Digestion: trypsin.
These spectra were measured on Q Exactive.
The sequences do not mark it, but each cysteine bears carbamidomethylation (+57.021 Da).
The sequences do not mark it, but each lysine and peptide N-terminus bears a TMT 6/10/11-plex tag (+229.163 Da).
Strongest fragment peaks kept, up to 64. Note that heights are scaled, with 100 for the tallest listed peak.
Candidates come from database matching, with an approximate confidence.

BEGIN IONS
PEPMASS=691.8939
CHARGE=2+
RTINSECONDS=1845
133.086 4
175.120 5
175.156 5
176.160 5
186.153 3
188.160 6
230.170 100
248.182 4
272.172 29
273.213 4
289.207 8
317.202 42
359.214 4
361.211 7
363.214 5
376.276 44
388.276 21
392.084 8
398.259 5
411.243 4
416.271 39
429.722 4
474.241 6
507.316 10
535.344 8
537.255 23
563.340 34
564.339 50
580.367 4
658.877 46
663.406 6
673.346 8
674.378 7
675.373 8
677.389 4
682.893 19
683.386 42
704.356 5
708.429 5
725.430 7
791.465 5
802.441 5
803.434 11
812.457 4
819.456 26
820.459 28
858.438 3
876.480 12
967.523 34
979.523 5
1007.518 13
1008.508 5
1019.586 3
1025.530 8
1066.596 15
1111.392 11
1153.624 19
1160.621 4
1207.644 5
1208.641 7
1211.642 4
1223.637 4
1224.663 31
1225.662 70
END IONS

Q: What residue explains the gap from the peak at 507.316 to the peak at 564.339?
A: The residue matching the gap of 57.023 is glycine (G), residue mass 57.021.

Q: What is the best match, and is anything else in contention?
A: SVFQQGMK
How sure: 99%
Lower-ranked matches: none close

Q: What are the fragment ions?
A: tag ion (230.170) | a1 (289.207) | b1 (317.202) | y1 (376.276) | a2 (388.276) | b2-18 (398.259) | b2 (416.271) | y2 (507.316) | a3 (535.344) | b3 (563.340) | y3 (564.339) | b4-17 (674.378) | y4-17 (675.373) | parent-18^2 (682.893) | parent-17^2 (683.386) | a5 (791.465) | y5-17 (803.434) | b5 (819.456) | y5 (820.459) | b6 (876.480) | y6 (967.523) | a7 (979.523) | b7 (1007.518) | y7 (1066.596)